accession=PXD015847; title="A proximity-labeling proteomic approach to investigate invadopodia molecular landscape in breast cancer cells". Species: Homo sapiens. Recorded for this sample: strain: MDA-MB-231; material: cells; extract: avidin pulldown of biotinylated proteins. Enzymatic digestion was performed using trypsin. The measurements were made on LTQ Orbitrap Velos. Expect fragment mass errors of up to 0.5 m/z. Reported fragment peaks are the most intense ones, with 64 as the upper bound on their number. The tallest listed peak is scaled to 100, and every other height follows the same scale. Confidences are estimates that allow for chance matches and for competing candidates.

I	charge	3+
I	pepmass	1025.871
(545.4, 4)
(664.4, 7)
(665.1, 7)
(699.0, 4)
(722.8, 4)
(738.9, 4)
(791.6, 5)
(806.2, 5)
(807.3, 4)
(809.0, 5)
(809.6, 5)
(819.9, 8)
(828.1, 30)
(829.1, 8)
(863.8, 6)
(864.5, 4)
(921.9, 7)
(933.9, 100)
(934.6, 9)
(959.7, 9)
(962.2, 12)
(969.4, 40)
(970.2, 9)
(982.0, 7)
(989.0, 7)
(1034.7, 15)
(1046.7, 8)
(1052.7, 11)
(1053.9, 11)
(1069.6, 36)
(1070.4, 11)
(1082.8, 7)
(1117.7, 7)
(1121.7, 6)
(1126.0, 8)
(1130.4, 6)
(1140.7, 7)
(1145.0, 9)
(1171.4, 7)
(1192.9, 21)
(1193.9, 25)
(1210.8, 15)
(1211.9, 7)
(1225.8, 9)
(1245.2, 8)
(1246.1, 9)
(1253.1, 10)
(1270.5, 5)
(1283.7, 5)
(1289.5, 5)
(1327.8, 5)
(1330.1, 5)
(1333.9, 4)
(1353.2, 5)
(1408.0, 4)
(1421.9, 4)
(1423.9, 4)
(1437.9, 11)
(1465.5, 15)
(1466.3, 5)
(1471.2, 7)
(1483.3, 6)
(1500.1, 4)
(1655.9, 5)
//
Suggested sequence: TVLLSIQALLSAPNPDDPLANDVAE(cam)QWK 0.20; alternatively TVLLSIQALLSAPNPDDPLAND(cam)VAEQWK 0.15
Localization is not certain.
Measured neutral mass: 3074.591 Da
Marked peaks (first sequence): 664.4 y11++ | 809.6 b8-NH3+ | 828.1 y14++ | 933.9 y16++ | 969.4 y17++ | 1034.7 b10-H2O+ | 1046.7 y8+ | 1052.7 b10+ | 1117.7 y9+ | 1126.0 y20++ | 1130.4 b22++ | 1192.9 b12-H2O+ | 1193.9 b12-NH3+ | 1210.8 b12+ | 1211.9 b12+ 13C | 1327.8 y11+ | 1421.9 b14+ | 1465.5 b27++